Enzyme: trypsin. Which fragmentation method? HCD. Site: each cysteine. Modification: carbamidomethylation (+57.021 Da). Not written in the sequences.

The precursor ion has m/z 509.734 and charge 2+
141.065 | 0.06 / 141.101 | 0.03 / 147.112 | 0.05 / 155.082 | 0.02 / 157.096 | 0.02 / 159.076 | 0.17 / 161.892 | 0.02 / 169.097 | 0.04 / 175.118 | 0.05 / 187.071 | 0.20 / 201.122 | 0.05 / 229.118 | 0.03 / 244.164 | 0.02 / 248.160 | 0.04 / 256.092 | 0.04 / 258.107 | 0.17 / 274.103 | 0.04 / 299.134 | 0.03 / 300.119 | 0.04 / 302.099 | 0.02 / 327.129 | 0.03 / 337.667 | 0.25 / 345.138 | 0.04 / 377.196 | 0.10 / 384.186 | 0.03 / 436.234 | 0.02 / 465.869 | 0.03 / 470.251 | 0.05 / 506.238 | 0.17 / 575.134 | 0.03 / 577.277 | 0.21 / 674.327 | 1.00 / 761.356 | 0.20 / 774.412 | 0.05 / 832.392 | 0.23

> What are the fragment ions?
y1 +R (175.118), y3 +MA (377.196), y4 +E (506.238), y5 +A (577.277), y6 +P (674.327), y6^2+ (337.667), y7 +S (761.356), y8 +A (832.392), b2 +AD (187.071), b3 +A (258.107), b4 +S (345.138), b4-H2O (327.129), a2 (159.076), int PA-CO (141.101), int PA (169.097), int DAS-H2O (256.092), int DAS (274.103)

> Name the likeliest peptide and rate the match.
ADASPAEMAR
P(correct): 99%
Other contenders: n/a

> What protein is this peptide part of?
Lipoprotein (Bd1205, Q6MNN9, Bdellovibrio bacteriovorus), residues 48 to 57.

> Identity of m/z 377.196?
Ion y3 is the peak at m/z 377.196: the last 3 residues (MAR), charge 1+.